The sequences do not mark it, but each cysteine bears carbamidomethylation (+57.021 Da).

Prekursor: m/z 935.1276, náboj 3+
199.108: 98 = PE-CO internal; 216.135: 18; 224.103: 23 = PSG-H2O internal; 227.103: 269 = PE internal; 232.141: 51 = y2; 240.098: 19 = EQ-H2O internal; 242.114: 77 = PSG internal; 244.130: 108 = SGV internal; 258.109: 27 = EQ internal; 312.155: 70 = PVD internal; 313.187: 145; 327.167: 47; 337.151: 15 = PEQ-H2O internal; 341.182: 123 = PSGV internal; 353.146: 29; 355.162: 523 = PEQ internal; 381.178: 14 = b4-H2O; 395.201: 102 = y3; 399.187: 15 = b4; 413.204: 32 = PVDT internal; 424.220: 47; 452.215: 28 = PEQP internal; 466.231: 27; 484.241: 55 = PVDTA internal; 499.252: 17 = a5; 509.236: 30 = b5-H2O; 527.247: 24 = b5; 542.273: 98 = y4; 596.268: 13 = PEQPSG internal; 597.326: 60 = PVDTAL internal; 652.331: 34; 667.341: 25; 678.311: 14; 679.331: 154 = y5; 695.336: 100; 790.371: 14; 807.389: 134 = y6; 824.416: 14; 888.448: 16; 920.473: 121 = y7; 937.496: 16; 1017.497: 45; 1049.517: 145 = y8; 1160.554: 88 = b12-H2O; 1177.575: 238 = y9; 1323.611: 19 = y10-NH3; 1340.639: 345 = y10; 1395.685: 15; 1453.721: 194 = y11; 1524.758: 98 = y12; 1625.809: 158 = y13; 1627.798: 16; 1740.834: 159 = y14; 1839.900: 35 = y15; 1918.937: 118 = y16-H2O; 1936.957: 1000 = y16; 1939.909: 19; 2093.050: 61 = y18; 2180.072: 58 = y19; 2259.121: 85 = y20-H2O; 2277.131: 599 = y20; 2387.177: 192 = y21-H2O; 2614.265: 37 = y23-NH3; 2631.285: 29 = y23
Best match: TAPEQPSGVPVDTALYQEIQHFYGR 0.99
Formula: C126H187N33O40
Theoretical neutral mass: 2802.3613 Da
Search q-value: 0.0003

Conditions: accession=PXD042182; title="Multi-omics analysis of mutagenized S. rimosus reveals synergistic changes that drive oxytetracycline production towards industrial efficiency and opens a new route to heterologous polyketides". The sample is from Streptomyces rimosus subsp. rimosus. Sample conditions: material: cells. Digestion enzyme: trypsin. The spectra were recorded on Q Exactive HF. Multiply charged fragments may be listed at their singly charged m/z, since the data were charge-deconvoluted.